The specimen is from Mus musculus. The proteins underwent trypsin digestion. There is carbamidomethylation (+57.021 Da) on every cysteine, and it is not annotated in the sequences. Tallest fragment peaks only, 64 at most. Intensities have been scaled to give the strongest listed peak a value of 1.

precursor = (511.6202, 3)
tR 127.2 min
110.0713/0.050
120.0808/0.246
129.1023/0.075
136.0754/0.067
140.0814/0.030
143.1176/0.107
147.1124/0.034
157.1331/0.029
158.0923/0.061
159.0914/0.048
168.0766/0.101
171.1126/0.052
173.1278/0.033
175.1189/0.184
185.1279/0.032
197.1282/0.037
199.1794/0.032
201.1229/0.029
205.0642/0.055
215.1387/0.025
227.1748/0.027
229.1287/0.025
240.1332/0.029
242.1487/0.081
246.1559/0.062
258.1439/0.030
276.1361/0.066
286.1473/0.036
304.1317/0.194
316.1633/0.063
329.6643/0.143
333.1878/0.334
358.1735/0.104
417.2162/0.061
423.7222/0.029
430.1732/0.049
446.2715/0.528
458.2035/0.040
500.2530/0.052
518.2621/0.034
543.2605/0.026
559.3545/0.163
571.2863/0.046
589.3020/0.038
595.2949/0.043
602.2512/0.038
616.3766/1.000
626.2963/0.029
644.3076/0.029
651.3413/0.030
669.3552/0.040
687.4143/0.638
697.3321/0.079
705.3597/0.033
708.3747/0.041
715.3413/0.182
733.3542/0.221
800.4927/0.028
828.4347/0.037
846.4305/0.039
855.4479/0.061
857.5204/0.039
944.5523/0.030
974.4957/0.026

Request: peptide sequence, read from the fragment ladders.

For the precursor at m/z 511.6202 in charge state 3+, the neutral mass is 1531.839 Da.

y series, reading in from the C-terminus, initial value water plus a proton (19.018):
y1 175.1189: +156.1011 = R
y2 246.1559: +71.0370 = A
y3 333.1878: +87.0319 = S
y4 446.2715: +113.0837 = L/I
y5 559.3545: +113.0830 = L/I
y6 616.3766: +57.0221 = G
y7 687.4143: +71.0377 = A
y8 800.4927: +113.0784 = L/I
y9 857.5204: +57.0277 = G
y10 944.5523: +87.0319 = S
Difference between MH+ and the last y ion: 588.29 = an open gap

Here is the b series, read from the N-terminus and starting from a proton (1.007):
b2 205.0642: +204.0569 = maybe G + M(+15.99); order not shown
b3 304.1317: +99.0675 = V
b4 417.2162: +113.0845 = L/I
b5 518.2621: +101.0459 = T
b6 589.3020: +71.0399 = A
b8 733.3542: +144.0522 = maybe G + S; order not shown
b9 846.4305: +113.0763 = L/I
b? 974.4957: +128.0652 = maybe Q, or A + G; order not shown

Reading, N- to C-terminus: [204.0569 Da]VLTASGLAGLLSAR (unresolved stretches are given as masses). Mass does not tell L from I, so L stands for either.

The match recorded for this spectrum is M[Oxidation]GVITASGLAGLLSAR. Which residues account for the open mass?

204.0569 = M[Oxidation]G (calculated 204.057)
Total: 1531.839 Da calculated, 1531.839 Da from the precursor.

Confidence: 0.99
Peak identities: int GL-CO = 143.1176 | int LA-CO = 157.1331 | y1-NH3 = 158.0923 | int GL = 171.1126 | int LS-CO = 173.1278 | y1 = 175.1189 | int LA = 185.1279 | int IT-H2O = 197.1282 | int LL-CO = 199.1794 | int LS = 201.1229 | b2 = 205.0642 | int IT = 215.1387 | int LL = 227.1748 | y2-NH3 = 229.1287 | b3-CH4SO = 240.1332 | int GLA = 242.1487 | y2 = 246.1559 | int SGL = 258.1439 | a3 = 276.1361 | b3 = 304.1317 | y3-NH3 = 316.1633 | y3 = 333.1878 | b4 = 417.2162 | y4 = 446.2715 | b5-H2O = 500.2530 | b5 = 518.2621 | y5 = 559.3545 | b6-H2O = 571.2863 | b6 = 589.3020 | y6 = 616.3766 | b8-CH4SO = 669.3552 | y7 = 687.4143 | a8 = 705.3597 | b8-H2O = 715.3413 | b8 = 733.3542 | y8 = 800.4927 | b9-H2O = 828.4347 | b9 = 846.4305 | y9 = 857.5204 | y10 = 944.5523 | b11 = 974.4957